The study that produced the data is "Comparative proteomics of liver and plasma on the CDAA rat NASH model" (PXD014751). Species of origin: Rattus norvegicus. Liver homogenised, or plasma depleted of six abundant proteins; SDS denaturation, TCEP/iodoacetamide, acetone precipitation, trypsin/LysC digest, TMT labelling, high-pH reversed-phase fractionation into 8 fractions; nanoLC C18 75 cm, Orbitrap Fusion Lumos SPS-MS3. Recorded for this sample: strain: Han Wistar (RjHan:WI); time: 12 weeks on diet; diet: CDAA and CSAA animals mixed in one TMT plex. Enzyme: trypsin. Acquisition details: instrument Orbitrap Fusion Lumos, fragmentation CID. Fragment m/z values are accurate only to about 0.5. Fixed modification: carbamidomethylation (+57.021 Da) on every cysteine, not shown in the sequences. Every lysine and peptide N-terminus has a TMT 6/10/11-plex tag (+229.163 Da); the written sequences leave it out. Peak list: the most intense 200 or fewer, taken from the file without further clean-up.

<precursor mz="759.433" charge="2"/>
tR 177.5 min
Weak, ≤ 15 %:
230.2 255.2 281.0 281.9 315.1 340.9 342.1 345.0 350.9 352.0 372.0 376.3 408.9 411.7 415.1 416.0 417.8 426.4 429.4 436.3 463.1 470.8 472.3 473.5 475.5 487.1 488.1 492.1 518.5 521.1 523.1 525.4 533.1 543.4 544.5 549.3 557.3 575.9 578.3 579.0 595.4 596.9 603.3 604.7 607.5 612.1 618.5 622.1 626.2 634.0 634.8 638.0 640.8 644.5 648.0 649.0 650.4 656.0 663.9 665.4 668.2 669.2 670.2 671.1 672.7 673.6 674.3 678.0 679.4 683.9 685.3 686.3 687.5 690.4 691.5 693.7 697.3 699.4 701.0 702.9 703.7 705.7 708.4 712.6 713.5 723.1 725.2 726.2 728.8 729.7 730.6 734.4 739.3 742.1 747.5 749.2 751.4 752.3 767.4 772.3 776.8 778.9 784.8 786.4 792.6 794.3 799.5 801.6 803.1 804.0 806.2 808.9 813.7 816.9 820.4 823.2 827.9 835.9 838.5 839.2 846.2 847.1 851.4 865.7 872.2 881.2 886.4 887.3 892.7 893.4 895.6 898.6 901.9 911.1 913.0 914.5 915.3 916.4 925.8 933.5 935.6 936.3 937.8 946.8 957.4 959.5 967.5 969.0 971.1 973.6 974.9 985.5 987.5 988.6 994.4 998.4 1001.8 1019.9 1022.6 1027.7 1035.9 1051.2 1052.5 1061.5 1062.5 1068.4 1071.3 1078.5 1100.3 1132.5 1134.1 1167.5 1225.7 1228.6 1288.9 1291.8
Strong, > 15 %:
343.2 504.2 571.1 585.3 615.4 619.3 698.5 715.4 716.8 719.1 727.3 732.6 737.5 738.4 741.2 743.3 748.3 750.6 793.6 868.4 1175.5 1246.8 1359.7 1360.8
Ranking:
#1 LNQLTSVFNPR, confident
Mods: only the fixed ones | Chemical formula: C65[13C]4H113N18[15N]O19 | Intensity explained: 17% | Bond coverage: 8 of 10 | Measured neutral mass: 1516.851 Da | Order not fixed by the main ion series: F8-N9, P10-R11
Peak assignments: 255.2 [y2-NH3+]; 343.2 [b1+]; 533.1 [y4+]; 557.3 [a3+]; 585.3 [b3+]; 698.5 [b4+]; 699.4 [b4+ M+1]; 750.6 [p-H2O++]; 799.5 [b5+]; 820.4 [y7+]; 886.4 [b6+]; 887.3 [b6+ M+1]; 916.4 [y8-NH3+]; 933.5 [y8+]; 967.5 [b7-H2O+]; 985.5 [b7+]; 1061.5 [y9+]; 1062.5 [y9+ M+1]; 1175.5 [y10+]; 1246.8 [b9+]